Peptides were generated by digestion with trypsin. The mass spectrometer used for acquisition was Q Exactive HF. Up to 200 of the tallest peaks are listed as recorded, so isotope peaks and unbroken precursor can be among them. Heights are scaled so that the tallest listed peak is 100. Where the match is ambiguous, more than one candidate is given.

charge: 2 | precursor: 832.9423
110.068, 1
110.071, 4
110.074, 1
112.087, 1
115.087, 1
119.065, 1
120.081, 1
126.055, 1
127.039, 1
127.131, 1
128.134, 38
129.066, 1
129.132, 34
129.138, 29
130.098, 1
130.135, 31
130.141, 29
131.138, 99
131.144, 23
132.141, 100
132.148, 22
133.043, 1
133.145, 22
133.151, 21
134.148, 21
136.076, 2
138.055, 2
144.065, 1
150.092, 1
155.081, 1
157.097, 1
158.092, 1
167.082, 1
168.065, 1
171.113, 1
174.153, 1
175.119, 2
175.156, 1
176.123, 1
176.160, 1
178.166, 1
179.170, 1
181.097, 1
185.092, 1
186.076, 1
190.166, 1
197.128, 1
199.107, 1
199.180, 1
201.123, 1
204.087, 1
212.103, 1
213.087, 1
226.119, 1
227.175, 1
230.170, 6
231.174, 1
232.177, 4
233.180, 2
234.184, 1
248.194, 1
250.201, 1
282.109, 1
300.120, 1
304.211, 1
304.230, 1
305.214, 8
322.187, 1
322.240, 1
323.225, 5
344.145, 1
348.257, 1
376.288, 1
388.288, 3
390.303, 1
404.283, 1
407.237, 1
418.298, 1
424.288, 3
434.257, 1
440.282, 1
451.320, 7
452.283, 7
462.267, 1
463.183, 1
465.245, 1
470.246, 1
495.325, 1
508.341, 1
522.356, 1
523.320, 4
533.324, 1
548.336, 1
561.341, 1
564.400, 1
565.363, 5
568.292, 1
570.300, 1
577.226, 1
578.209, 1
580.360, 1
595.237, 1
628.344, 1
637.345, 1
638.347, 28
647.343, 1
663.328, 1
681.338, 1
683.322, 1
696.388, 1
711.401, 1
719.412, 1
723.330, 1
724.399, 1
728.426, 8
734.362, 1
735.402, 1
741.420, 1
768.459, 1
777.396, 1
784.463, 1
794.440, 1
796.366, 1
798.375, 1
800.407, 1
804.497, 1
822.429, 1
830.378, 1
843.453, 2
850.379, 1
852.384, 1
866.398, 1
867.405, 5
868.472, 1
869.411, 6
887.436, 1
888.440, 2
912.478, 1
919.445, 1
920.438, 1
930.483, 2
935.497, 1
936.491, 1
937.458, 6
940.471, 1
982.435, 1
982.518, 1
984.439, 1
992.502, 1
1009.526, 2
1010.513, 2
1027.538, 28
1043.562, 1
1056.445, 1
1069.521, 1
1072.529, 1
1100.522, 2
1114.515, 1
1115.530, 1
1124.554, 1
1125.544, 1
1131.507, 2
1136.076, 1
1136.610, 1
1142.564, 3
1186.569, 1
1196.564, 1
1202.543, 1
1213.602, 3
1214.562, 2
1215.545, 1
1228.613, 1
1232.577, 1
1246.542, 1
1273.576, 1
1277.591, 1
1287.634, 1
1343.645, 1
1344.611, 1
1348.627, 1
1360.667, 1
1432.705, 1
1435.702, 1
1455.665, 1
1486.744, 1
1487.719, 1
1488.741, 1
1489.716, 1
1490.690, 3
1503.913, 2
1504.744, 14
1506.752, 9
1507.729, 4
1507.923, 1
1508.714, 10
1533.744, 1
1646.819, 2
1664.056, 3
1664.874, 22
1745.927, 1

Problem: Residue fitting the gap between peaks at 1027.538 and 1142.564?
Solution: Subtraction gives 115.026, which matches the residue mass of aspartate (D) (115.027).

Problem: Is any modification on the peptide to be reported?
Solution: Yes. Present: a TMTpro tag on the N-terminus and a TMTpro tag on K9.

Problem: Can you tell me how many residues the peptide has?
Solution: The peptide has 9 residues.

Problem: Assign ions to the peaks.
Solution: 120.081 immonium F; 127.131 reporter ion; 128.134 reporter ion; 129.132 reporter ion; 129.138 reporter ion; 130.135 reporter ion; 130.141 reporter ion; 131.138 reporter ion; 131.144 reporter ion; 132.141 reporter ion; 132.148 reporter ion; 133.145 reporter ion; 133.151 reporter ion; 134.148 reporter ion; 136.076 immonium Y; 157.097 PS-CO internal; 167.082 PS-H2O internal; 185.092 PS internal; 213.087 DP internal; 282.109 DPS-H2O internal; 300.120 DPS internal; 305.214 whole tag; 424.288 a1+; 451.320 y1+; 452.283 b1+; 463.183 PSDY internal; 495.325 a2+; 523.320 b2+; 548.336 y2-NH3+; 565.363 y2+; 577.226 PSDYN internal; 638.347 b3+; 711.401 y3-NH3+; 728.426 y3+; 735.402 b4+; 794.440 a5+; 822.429 b5+; 843.453 y4+; 912.478 y5-H2O+; 919.445 b6-H2O+; 930.483 y5+; 937.458 b6+; 1009.526 y6-H2O+; 1010.513 y6-NH3+; 1027.538 y6+; 1072.529 a7+; 1100.522 b7+; 1124.554 y7-H2O+; 1142.564 y7+; 1186.569 a8+; 1196.564 b8-H2O+; 1213.602 y8+; 1214.562 b8+; 1664.874 precursor+

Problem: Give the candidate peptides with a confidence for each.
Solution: (tmtpro)-FADPSDYNK(tmtpro)
Confidence: firm, 99%

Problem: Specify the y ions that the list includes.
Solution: y1, y2, y3, y4, y5, y6, y7 and y8.